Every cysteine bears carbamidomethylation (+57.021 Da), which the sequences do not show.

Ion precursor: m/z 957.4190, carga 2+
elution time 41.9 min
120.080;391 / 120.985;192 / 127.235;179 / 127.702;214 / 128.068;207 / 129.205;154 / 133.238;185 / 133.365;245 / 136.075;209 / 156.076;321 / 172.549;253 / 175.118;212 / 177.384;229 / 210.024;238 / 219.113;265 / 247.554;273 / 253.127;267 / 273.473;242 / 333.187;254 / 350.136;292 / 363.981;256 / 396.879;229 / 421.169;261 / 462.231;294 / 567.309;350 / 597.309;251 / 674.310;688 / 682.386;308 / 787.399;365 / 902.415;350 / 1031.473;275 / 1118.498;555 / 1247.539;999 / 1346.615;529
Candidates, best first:
#1 AFSDFVESEDLPDESAR, probable, 90%
Modified residues: none; Chemical formula: C82H120N20O33; Intensity explained: 54%; Backbone bonds with an ion: 12 of 16; Precursor neutral mass: 1912.823 Da; Residues whose order the peaks leave open: A1-F2, S3-D4, P12-D13, S15-A16
Fragment assignments:
  175.118 y1
  333.187 y3
  462.231 y4
  674.310 y6
  787.399 y7
  902.415 y8
  1031.473 y9
  1118.498 y10
  1247.539 y11
  1346.615 y12
  219.113 b2
  421.169 b4
  350.136 int FSD
  120.080 Imm-F

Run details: Protease for the digest: trypsin. Fragmentation: HCD; instrument: LTQ Orbitrap Elite.